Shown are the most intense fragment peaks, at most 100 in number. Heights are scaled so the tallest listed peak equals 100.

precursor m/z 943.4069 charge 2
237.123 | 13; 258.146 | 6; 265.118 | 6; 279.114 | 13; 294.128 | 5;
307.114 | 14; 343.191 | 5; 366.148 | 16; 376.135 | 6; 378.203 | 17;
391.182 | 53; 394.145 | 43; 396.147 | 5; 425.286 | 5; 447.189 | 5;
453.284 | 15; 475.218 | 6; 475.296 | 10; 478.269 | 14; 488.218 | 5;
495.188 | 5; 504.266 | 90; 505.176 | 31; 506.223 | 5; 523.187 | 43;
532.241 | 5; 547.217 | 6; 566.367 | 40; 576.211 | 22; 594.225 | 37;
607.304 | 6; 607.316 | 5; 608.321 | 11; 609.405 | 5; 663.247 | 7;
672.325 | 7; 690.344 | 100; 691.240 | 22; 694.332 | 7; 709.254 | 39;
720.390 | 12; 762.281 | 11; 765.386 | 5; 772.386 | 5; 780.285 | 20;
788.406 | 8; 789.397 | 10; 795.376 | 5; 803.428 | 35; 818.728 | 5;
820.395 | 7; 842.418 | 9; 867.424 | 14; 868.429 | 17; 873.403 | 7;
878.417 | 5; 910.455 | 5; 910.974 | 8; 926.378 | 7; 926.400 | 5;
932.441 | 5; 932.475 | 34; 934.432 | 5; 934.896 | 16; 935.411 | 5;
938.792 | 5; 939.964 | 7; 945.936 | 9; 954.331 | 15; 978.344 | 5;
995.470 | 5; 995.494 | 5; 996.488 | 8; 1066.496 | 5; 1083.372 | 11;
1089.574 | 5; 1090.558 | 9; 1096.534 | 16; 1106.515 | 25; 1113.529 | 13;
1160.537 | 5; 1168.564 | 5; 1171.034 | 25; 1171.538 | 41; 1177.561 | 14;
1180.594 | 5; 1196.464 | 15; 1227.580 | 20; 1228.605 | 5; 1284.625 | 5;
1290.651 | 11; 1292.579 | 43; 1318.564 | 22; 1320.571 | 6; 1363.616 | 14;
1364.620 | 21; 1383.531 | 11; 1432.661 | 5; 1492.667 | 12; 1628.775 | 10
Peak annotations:
391.182 y3 +DEK
504.266 y4 +I
690.344 y5 +W
803.428 y6 +L
932.475 y7 +E
1106.515 y8 +C(pam)
1177.561 y9 +A
1292.579 y10 +D
1363.616 y11 +A
1492.667 y12 +E
307.114 b2 +(fo)-MF
394.145 b3 +S
523.187 b4 +E
594.225 b5 +A
709.254 b6 +D
780.285 b7 +A
954.331 b8 +C(pam)
1083.372 b9 +E
1196.464 b10 +L
258.146 y2-H2O
672.325 y5-H2O
1160.537 y9-NH3
376.135 b3-H2O
505.176 b4-H2O
576.211 b5-H2O
691.240 b6-H2O
762.281 b7-H2O
279.114 a2
366.148 a3
495.188 a4
934.896 p-NH3++
488.218 internal AC(pam)EL
1364.620 y11 isotope
ID: (fo)-MFSEADAC(pam)ELWIDEK
Estimated probability: 75%
Other contenders: MFS(fo)EADAC(pam)ELWIDEK, probability 10%
Protein: Spectrin beta chain, non-erythrocytic 1 (SPTBN1, Q01082)
Residues: 854-868
Neutral mass: 1884.799 Da

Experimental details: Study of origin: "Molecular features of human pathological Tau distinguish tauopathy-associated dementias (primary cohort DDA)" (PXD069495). Biological source: Homo sapiens. Experimental condition: material: cerebral cortex; clinical group: chronic traumatic encephalopathy; extract: sarkosyl-insoluble fraction. Proteins were digested with trypsin. The peptides were measured on timsTOF Pro.